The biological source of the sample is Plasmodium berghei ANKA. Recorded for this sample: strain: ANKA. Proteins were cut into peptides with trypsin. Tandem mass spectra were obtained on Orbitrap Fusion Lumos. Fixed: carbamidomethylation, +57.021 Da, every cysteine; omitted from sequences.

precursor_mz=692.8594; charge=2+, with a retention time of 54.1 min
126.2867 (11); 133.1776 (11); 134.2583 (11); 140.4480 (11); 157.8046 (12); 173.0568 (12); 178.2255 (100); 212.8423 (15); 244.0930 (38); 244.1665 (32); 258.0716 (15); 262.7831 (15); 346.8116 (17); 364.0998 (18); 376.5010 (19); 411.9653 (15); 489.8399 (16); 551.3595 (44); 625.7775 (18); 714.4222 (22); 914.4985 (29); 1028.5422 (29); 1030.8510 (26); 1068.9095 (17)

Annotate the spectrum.
173.0568  b2
244.0930  b3
244.1665  y2
551.3595  y5
714.4222  y6
914.4985  y8
1028.5422  y9

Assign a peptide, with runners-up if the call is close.
1. GDALNAEYPPLPK, 99%